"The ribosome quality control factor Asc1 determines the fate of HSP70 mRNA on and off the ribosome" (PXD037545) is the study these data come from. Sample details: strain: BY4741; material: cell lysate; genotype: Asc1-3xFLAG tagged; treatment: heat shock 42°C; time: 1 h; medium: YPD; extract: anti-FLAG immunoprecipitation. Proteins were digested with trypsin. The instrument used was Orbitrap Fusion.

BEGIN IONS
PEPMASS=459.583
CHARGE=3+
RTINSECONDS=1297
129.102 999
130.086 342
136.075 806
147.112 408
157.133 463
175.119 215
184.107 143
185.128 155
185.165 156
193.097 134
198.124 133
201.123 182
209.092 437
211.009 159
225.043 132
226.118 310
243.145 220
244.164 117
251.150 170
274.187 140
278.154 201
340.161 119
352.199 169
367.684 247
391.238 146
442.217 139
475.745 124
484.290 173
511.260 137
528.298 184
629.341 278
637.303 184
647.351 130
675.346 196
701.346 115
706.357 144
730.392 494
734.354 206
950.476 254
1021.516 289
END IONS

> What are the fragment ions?
129.10 -> y1-H2O, 130.09 -> y1-NH3, 136.08 -> Imm-Y, 147.11 -> y1, 157.13 -> int. IA-CO, 185.13 -> int. IA, 226.12 -> b2-NH3, 243.15 -> b2, 251.15 -> int. HL, 278.15 -> y2, 340.16 -> int. TTH, 352.20 -> int. THL, 391.24 -> y3, 475.75 -> y8²⁺, 484.29 -> b5, 511.26 -> y9²⁺, 528.30 -> y4, 629.34 -> y5, 647.35 -> b6, 730.39 -> y6, 950.48 -> y8, 1021.52 -> y9

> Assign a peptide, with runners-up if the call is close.
NKIAGYTTHLMK
Certainty: high

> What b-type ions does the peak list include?
b2, b5 and b6.

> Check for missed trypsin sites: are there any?
The enzyme failed to cut after K2, giving a count of 1.

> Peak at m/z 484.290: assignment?
m/z 484.290, ion b5, the first 5 residues (NKIAG), charge 1+.